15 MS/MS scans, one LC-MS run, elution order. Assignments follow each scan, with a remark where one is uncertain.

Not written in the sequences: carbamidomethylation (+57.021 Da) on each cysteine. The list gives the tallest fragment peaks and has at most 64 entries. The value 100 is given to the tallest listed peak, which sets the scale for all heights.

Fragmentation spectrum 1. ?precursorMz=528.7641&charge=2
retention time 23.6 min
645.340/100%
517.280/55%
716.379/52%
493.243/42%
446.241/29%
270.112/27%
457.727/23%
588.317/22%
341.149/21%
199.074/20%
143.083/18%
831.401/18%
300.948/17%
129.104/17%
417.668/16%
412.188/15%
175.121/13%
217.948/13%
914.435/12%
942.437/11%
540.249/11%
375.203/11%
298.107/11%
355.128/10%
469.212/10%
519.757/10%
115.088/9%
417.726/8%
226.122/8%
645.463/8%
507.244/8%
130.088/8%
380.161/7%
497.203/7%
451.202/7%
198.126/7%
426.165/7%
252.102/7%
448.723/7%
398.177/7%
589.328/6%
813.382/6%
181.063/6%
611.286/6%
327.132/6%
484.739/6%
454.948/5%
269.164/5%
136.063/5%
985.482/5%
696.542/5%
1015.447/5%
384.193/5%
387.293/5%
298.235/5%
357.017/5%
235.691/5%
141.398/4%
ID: AAT(-18.01)DAGAAAAER
Estimated confidence: medium, 75%
Close rivals: AATD(-18.01)AGAAAAER, very low, 15%
Same sequence; the site is what is uncertain.
Annotation for the leading candidate:
a2: 115.088
b2: 143.083
y1: 175.121
T(-18.01)D-H2O internal: 181.063
a3: 198.126
T(-18.01)D internal: 199.074
b3: 226.122
AT(-18.01)D-H2O internal: 252.102
AT(-18.01)D internal: 270.112
T(-18.01)DAG internal: 327.132
b4: 341.149
y3: 375.203
a5: 384.193
b5: 412.188
y4: 446.241
y10-H2O^2: 448.723
b6-H2O: 451.202
y10^2: 457.727
b6: 469.212
y11^2: 493.243
y5: 517.280
p-H2O^2: 519.757
b7: 540.249
y6: 588.317
b8: 611.286
y7: 645.340
y8: 716.379
y9: 831.401
y11: 985.482

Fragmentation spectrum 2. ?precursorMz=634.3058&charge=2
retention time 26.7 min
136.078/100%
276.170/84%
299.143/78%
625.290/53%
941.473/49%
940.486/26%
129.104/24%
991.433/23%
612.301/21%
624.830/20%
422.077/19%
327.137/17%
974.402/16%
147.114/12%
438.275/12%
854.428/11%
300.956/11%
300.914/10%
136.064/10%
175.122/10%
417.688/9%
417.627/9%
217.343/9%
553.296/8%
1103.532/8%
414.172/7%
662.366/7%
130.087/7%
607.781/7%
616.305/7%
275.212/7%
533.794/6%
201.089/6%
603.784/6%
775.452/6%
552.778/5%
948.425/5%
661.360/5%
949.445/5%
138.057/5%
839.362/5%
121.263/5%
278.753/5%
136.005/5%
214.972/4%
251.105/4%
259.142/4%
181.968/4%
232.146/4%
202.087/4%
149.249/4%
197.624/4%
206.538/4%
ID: YYSATEN(+0.98)YKK
Estimated confidence: high, 98%
Annotation:
y1-H2O: 129.104
y1-NH3: 130.087
Imm-Y: 136.078
y1: 147.114
YS internal: 251.105
y2: 275.212
a2: 299.143
b2: 327.137
b3: 414.172
y3: 438.275
y9^2: 552.778
y4: 553.296
p-H2O^2: 625.290
y7: 854.428
y8: 941.473

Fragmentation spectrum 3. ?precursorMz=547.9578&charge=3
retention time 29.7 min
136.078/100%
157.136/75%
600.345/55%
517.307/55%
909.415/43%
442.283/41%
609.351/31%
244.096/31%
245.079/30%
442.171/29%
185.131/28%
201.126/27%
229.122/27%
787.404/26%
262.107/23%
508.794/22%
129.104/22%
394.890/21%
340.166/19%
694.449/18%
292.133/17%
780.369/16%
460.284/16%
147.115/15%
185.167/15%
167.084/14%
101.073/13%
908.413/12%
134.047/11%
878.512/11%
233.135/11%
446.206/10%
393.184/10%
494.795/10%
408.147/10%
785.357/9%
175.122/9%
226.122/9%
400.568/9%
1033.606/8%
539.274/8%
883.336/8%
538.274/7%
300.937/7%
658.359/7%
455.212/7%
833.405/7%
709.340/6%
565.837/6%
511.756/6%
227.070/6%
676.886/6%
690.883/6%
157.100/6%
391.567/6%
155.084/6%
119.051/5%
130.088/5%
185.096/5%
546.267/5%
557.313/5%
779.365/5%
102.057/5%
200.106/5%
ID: RAGKPLAPGANPSYQD
Estimated confidence: fairly high, 90%
Annotation:
Imm-Q: 101.073
y1: 134.047
Imm-Y: 136.078
APG internal: 226.122
y2-H2O: 244.096
y2-NH3: 245.079
y2: 262.107
PGAN internal: 340.166
y3-NH3: 408.147
b10^2: 460.284
b11-NH3^2: 508.794
b11^2: 517.307
b12^2: 565.837
b13-H2O^2: 600.345
b13^2: 609.351
b14^2: 690.883
b7: 694.449
b11: 1033.606

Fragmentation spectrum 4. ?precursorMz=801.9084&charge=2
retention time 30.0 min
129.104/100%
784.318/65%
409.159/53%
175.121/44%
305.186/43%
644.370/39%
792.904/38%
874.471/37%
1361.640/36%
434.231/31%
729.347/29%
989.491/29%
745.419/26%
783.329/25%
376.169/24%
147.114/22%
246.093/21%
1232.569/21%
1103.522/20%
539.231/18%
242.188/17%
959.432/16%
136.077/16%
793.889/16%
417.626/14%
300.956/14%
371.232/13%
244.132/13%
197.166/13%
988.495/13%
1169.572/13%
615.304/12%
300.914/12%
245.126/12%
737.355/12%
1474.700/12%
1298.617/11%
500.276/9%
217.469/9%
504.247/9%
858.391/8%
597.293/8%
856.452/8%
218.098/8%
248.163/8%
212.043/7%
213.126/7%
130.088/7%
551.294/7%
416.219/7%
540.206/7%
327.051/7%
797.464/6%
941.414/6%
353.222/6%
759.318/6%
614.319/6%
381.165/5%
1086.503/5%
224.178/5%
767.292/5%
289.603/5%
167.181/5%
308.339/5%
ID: KIEENN(+0.98)ETPIEGTK
Estimated confidence: fairly high, 90%
Close rivals: KIEEN(+0.98)NETPIEGTK, very low, 5%
Same sequence; the site is what is uncertain.
Annotation for the leading candidate:
y1-H2O: 129.104
y1-NH3: 130.088
y1: 147.114
b2-H2O: 224.178
b2: 242.188
y2: 248.163
y3: 305.186
b3-H2O: 353.222
b3: 371.232
y4-H2O: 416.219
y4: 434.231
b4: 500.276
b5-NH3: 597.293
b5: 614.319
y6: 644.370
b6: 729.347
y7: 745.419
p-H2O^2: 792.904
y8-H2O: 856.452
b7: 858.391
y8: 874.471
b8-H2O: 941.414
b8: 959.432
y9: 989.491
y10-NH3: 1086.503
y10: 1103.522
b10: 1169.572
y11: 1232.569
b11: 1298.617
y12: 1361.640
y13: 1474.700

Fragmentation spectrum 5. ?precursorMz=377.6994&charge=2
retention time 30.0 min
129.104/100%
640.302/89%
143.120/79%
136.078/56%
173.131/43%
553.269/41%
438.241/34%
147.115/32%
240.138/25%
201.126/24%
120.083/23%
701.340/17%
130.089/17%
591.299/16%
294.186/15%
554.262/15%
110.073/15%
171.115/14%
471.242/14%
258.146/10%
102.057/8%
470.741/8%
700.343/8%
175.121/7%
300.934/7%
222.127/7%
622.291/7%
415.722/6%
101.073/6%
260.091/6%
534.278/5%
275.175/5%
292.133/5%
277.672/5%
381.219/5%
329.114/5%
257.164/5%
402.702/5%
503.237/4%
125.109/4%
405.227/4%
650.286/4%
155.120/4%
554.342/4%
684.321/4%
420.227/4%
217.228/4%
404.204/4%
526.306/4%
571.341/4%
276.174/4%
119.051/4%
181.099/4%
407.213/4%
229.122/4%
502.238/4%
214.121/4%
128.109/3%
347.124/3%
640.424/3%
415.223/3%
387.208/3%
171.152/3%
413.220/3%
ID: LSDGSFK selected as M+1
Estimated confidence: high, 99%
Annotation:
Imm-F: 120.083
y1-H2O: 129.104
y1-NH3: 130.089
y1: 147.115
a2: 173.131
b2: 201.126
SDG internal: 260.091
y2-H2O: 276.174
GSF internal: 292.133
y2: 294.186
SDGS internal: 347.124
y3: 381.219
y4-H2O: 420.227
y4: 438.241
y5: 553.269
y6-H2O: 622.291
y6: 640.302

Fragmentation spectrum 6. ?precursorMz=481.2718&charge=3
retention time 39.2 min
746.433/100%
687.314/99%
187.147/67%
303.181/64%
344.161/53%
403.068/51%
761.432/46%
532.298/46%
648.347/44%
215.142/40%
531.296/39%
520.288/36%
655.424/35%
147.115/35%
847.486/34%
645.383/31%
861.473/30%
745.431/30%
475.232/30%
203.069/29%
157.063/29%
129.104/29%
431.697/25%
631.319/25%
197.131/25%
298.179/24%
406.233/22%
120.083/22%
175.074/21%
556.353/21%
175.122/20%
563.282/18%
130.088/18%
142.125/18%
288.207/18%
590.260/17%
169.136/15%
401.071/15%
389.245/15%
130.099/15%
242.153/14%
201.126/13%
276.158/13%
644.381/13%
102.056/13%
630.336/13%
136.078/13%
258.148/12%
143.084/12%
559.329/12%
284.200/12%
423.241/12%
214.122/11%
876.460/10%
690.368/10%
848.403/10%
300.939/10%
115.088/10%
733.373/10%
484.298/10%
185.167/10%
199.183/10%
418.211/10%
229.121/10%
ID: GKSVLAVVPDNGER selected as M+1
Estimated confidence: fairly high, 90%
Annotation:
Imm-E: 102.056
y1: 175.122
y6^2: 344.161
y4: 475.232
b11-NH3^2: 532.298
b6: 556.353
y5: 590.260
b7: 655.424
y6: 687.314

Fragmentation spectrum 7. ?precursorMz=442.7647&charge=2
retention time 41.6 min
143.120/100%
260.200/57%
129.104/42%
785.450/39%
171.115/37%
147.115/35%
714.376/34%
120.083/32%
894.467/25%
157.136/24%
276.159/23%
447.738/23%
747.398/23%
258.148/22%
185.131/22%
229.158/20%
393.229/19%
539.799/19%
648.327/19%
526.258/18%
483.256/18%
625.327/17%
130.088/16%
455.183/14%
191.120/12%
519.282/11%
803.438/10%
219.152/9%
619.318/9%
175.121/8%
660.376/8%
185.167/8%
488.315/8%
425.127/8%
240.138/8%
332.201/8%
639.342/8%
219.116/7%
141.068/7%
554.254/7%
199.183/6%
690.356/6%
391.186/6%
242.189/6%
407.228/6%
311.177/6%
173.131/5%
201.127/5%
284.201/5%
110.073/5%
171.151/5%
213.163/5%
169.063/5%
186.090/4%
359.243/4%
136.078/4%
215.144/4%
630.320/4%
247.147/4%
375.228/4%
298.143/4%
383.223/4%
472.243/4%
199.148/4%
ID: VVTD(-18.01)LDLK
Estimated confidence: low, 50%
Close rivals: VVT(-18.01)DLDLK, low, 40%
Same sequence; the site is what is uncertain.
Annotation for the leading candidate:
y1-H2O: 129.104
y1-NH3: 130.088
y1: 147.115
a2: 171.151
b2: 199.148
y2-H2O: 242.189
y2: 260.200
VTD(-18.01) internal: 298.143
y3: 375.228
y7^2: 393.229
y4: 488.315
b6: 625.327
y7: 785.450

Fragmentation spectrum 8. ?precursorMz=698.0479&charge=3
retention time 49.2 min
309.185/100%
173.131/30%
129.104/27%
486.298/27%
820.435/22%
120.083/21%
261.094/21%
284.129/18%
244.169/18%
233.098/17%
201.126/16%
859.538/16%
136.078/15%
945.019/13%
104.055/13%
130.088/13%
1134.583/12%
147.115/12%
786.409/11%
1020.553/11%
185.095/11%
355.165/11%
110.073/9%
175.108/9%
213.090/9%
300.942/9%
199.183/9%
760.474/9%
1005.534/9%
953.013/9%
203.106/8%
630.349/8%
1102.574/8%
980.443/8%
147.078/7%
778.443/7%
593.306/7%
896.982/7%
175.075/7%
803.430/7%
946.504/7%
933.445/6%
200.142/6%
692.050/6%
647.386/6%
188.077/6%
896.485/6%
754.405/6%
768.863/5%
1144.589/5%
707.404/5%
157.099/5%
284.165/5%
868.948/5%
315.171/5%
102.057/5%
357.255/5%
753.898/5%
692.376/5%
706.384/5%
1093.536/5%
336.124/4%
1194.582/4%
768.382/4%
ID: KAVADVAALLESHPQEIGDK selected as M+1
Estimated confidence: low, 55%
Annotation:
Imm-E: 102.057
Imm-H: 110.073
y1-H2O: 129.104
y1-NH3: 130.088
y1: 147.115
b2: 200.142
b6-NH3^2: 284.165
y14^2: 754.405
y7: 786.409
y18^2: 946.504

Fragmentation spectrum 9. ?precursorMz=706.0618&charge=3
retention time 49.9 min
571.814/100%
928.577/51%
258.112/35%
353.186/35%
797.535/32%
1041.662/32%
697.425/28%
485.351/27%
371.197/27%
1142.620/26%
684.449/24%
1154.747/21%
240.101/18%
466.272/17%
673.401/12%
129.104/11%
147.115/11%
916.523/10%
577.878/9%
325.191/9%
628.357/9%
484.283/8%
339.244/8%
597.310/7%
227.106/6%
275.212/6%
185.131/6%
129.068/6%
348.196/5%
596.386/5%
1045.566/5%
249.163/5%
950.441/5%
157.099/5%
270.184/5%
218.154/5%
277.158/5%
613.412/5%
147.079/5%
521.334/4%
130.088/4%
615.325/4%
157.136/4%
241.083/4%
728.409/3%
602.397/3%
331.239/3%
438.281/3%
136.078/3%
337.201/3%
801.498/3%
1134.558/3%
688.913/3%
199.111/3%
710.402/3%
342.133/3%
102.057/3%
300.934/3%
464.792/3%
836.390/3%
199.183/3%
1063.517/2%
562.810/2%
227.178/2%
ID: IALAEAEKM(+15.99)DIQLPGTSLAK selected as M+1
Estimated confidence: medium, 70%
Annotation:
Imm-E: 102.057
y1-H2O: 129.104
y1-NH3: 130.088
y1: 147.115
a2: 157.136
b2: 185.131
y2: 218.154
y3: 331.239
y7^2: 337.201
y7: 673.401

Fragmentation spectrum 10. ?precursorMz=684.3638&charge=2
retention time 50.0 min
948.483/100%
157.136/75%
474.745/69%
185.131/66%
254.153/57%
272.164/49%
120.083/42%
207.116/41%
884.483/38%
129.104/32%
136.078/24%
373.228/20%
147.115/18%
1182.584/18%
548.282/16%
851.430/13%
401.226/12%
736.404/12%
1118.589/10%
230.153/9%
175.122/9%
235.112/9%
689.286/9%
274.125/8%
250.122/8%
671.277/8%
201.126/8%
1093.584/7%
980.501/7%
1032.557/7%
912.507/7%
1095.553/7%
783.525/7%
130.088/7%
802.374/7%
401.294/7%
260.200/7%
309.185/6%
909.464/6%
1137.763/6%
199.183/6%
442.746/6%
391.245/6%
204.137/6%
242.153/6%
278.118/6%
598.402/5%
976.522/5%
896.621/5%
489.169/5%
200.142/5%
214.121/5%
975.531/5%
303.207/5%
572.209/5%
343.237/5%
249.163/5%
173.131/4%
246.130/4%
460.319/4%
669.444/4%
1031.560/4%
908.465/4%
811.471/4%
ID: ALSFPDEM(+15.99)TVIK selected as M+1
Estimated confidence: high, 99%
Annotation:
Imm-F: 120.083
y1-H2O: 129.104
y1-NH3: 130.088
y1: 147.115
a2: 157.136
LS-CO internal: 173.131
b2: 185.131
LS internal: 201.126
SF-CO internal: 207.116
SF internal: 235.112
b3-H2O: 254.153
y2: 260.200
b3: 272.164
b4-H2O: 401.226
y8-CH4SO^2: 442.746
y4: 460.319
y8^2: 474.745
PDEM(+15.99) internal: 489.169
y9^2: 548.282
PDEM(+15.99)TV internal: 689.286
y6: 736.404
y7: 851.430
y8-CH4SO: 884.483
y8: 948.483
y9-CH4SO: 1031.560
y9-CH4SO 13C: 1032.557
y9: 1095.553
y10-CH4SO: 1118.589
y10: 1182.584

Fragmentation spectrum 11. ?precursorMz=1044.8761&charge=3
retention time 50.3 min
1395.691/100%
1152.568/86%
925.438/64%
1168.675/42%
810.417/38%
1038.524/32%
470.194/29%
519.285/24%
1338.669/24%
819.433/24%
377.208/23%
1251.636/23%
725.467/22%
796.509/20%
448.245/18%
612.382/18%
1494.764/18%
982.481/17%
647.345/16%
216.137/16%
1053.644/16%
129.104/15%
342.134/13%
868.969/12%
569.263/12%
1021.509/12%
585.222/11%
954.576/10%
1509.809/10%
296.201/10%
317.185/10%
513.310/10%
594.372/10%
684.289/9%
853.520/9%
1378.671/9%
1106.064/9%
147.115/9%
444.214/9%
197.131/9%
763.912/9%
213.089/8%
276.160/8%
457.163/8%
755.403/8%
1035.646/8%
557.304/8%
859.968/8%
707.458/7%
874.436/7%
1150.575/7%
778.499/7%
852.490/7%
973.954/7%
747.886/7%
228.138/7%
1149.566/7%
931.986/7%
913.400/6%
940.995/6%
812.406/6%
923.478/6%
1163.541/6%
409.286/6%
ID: SKTPVVLAGTVDPDEQVGSVNIDYQAATEK selected as M+1
Estimated confidence: high, 99%
Annotation:
y1-H2O: 129.104
y1: 147.115
PV internal: 197.131
DP internal: 213.089
b2: 216.137
QV internal: 228.138
y2: 276.160
PVV internal: 296.201
b3: 317.185
PDE internal: 342.134
y3: 377.208
PVVL internal: 409.286
y4: 448.245
DPDE internal: 457.163
PDEQ internal: 470.194
b5: 513.310
y5: 519.285
PDEQV internal: 569.263
b6-H2O: 594.372
b6: 612.382
y6: 647.345
b7-H2O: 707.458
b7: 725.467
y14^2: 747.886
b15^2: 755.403
b8-H2O: 778.499
b8: 796.509
y7: 810.417
b16^2: 819.433
b9: 853.520
b17-H2O^2: 859.968
b17^2: 868.969
y8: 925.438
b19-H2O^2: 931.986
b19^2: 940.995
b10: 954.576
y18^2: 982.481
y9: 1038.524
b11: 1053.644
y10: 1152.568
b12: 1168.675
y11: 1251.636
y12: 1338.669
y13-NH3: 1378.671
y13: 1395.691
y14: 1494.764
b15: 1509.809

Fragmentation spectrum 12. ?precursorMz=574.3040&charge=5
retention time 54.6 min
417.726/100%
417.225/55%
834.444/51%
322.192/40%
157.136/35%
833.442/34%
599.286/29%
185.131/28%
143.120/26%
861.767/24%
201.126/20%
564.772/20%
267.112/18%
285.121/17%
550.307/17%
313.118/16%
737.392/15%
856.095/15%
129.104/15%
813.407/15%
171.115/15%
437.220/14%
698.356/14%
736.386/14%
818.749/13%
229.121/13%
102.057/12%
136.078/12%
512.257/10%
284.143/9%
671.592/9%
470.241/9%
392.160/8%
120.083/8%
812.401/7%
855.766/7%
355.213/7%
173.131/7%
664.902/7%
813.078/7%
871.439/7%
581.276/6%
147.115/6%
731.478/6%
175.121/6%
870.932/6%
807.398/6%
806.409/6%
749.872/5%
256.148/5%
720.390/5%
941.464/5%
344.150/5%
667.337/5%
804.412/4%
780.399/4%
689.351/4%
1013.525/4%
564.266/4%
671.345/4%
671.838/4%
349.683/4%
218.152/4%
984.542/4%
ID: LAVEDVEKEIELAKETQENVEDHAK selected as M+1
Estimated confidence: high, 99%
Annotation:
Imm-E: 102.057
y1-H2O: 129.104
y1: 147.115
a2: 157.136
b2: 185.131
y2-NH3: 201.126
y2: 218.152
VED internal: 344.150
y6^2: 349.683
y3: 355.213
y4: 470.241
y5-H2O: 581.276
y5: 599.286
y6: 698.356
b13^2: 720.390
y13^2: 749.872
y20^3: 780.399
y14^2: 806.409
y7: 812.401
y7 13C: 813.407
y21^3: 818.749
y22^3: 861.767
y15^2: 870.932
y15^2 13C: 871.439
b9: 1013.525

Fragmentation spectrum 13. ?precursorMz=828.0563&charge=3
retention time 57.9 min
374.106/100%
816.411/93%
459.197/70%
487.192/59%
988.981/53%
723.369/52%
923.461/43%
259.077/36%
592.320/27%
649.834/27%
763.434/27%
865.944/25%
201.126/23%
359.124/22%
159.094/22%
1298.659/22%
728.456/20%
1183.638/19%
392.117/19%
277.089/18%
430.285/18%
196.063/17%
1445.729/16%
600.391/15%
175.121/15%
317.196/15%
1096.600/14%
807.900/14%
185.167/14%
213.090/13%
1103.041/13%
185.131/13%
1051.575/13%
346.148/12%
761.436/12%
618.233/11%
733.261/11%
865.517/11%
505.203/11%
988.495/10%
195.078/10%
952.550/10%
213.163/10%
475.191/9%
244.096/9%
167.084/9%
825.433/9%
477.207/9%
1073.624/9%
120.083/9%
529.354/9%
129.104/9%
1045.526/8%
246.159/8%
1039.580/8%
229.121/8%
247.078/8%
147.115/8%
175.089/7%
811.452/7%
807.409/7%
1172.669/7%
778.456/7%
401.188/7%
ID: EM(+15.99)DIMDVWFDSGSSHQAVLAAR selected as M+1
Estimated confidence: high, 99%
Annotation:
Imm-F: 120.083
Imm-W: 159.094
y1: 175.121
LA internal: 185.131
VL-CO internal: 185.167
DI-CO internal: 201.126
b2-CH4SO: 213.090
VL internal: 213.163
DI internal: 229.121
y2: 246.159
MD internal: 247.078
b2-H2O: 259.077
b2: 277.089
y3: 317.196
MDV internal: 346.148
b3-H2O: 374.106
b3: 392.117
DVW internal: 401.188
y4: 430.285
DIMD internal: 475.191
a4: 477.207
b4-H2O: 487.192
b4: 505.203
y5: 529.354
y12^2: 592.320
y6: 600.391
b5-H2O: 618.233
y13^2: 649.834
y14^2: 723.369
y7: 728.456
b6-H2O: 733.261
y15-H2O^2: 807.409
y15-NH3^2: 807.900
y15^2: 816.411
y8: 865.517
y16^2: 865.944
y17^2: 923.461
y9: 952.550
y18^2: 988.981
y10: 1039.580
y19^2: 1045.526
y11: 1096.600
y20^2: 1103.041
y12: 1183.638
y13: 1298.659
y14: 1445.729

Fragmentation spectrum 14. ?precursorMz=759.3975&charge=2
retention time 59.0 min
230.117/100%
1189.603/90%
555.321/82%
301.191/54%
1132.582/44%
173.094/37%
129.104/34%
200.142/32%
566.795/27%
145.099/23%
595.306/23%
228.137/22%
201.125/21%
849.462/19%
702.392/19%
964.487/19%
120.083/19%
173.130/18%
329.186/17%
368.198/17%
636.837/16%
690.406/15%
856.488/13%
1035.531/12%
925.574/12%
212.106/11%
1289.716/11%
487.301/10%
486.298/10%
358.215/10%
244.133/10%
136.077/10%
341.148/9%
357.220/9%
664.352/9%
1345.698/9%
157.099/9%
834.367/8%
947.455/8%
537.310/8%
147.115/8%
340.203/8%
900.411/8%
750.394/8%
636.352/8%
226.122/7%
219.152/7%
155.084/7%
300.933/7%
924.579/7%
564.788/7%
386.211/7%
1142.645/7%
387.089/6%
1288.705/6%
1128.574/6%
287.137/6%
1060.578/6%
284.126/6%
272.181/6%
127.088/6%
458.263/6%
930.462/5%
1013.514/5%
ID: TAGVGPADFFPTLN(-17.03)K
Estimated confidence: medium, 75%
Annotation:
Imm-F: 120.083
y1-H2O: 129.104
a2: 145.099
y1: 147.115
b2-H2O: 155.084
GV internal: 157.099
b2: 173.094
b3-H2O: 212.106
y2-H2O: 226.122
AGV internal: 228.137
b3: 230.117
y2: 244.133
PAD internal: 284.126
a4: 301.191
b4: 329.186
GPAD internal: 341.148
y3: 357.220
a5: 358.215
b5-H2O: 368.198
b5: 386.211
y4: 458.263
y5-H2O: 537.310
y5: 555.321
y10^2: 566.795
y11^2: 595.306
y13-H2O^2: 664.352
y6: 702.392
p-H2O^2: 750.394
y7: 849.462
y8-NH3: 947.455
y8: 964.487
y9: 1035.531
y10: 1132.582
y11: 1189.603
y13: 1345.698

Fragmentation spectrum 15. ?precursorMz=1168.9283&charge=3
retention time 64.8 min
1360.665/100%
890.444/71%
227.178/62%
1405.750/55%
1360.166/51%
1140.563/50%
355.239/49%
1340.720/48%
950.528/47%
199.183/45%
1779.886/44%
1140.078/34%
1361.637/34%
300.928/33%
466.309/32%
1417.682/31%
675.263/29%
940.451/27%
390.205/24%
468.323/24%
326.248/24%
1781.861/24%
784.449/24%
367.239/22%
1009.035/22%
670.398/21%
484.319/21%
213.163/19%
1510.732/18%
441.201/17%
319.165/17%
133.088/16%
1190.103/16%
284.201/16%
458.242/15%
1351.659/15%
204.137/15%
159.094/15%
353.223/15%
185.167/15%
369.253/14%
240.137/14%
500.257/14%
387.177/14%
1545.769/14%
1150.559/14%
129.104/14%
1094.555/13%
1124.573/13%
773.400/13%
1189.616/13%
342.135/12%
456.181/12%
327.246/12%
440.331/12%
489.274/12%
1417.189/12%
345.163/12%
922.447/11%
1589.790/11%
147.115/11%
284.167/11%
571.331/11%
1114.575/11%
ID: LIVSAWNPEDVPSMALPPCHTLFQFYVADGK selected as M+2
Estimated confidence: fairly high, 90%
Annotation:
y1-H2O: 129.104
y1: 147.115
Imm-W: 159.094
a2: 199.183
y2: 204.137
b2: 227.178
y3: 319.165
b3: 326.248
PED internal: 342.135
SAW internal: 345.163
PSMA internal: 387.177
y4: 390.205
PEDV internal: 441.201
NPED internal: 456.181
b5-H2O: 466.309
b5: 484.319
y5: 489.274
PSMAL internal: 500.257
b6: 670.398
b7: 784.449
y15^2: 890.444
y20^2: 1140.078
y21^2: 1189.616
y24-NH3^2: 1351.659
y24^2: 1360.166
y24^2 13C: 1360.665
y25^2: 1417.189
y25^2 13C: 1417.682
y15: 1779.886

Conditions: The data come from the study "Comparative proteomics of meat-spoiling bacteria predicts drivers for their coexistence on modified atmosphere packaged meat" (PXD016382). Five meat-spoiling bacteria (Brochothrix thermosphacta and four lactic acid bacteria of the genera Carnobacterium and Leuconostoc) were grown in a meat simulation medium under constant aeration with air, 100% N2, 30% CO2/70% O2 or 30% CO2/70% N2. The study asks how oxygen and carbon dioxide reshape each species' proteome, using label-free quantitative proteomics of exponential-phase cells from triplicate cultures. Experimental condition: material: bacterial cells; medium: meat simulation medium; time: exponential growth phase. The protease used was trypsin. Data were collected with HCD fragmentation on Q Exactive HF-X.